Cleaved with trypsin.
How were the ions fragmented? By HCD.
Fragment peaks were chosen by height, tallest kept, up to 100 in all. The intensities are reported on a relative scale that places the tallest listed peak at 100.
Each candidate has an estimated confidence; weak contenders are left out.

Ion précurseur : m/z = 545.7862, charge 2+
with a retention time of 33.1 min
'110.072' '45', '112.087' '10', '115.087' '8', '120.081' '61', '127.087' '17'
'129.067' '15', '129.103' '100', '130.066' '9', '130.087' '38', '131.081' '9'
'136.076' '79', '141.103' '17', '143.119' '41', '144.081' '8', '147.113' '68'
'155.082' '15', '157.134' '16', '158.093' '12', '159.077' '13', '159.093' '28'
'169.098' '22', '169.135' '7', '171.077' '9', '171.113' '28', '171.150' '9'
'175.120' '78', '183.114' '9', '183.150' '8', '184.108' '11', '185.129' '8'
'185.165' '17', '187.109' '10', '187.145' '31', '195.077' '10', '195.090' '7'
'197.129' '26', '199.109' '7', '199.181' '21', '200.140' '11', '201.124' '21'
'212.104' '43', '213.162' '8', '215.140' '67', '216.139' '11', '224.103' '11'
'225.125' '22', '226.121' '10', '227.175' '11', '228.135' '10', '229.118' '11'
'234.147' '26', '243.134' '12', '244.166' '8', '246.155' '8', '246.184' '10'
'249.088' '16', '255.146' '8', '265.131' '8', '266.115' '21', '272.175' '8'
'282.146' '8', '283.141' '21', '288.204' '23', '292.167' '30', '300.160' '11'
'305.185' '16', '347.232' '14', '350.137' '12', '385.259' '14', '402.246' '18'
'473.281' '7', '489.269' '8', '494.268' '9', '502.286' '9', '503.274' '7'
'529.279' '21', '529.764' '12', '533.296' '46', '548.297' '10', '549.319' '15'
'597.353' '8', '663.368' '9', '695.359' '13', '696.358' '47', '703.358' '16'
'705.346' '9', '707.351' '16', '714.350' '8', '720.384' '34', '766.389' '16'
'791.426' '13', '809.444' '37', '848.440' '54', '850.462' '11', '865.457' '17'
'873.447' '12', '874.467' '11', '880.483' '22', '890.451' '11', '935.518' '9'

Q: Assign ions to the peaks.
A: 175.120 = y1; 215.140 = a2; 120.081 = Imm-F; 848.440 = y9; 720.384 = y7; 225.125 = b2-H2O; 402.246 = y4; 703.358 = y7-NH3; 549.319 = y5; 791.426 = y8; 158.093 = y1-NH3; 243.134 = b2; 300.160 = b3; 228.135 = int. GVA; 112.087 = Imm-R-NH3; 663.368 = y6; 246.155 = y2; 282.146 = b3-H2O

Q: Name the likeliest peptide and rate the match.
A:
#1 ELGAGNFGVAR [99%]
Probably co-isolated: NPALYGELSK [z=2] - 147.113 = y1; 212.104 = b2; 234.147 = y2; 283.141 = b3; 347.232 = y3; 533.296 = y5; 696.358 = y6; 809.444 = y7; 880.483 = y8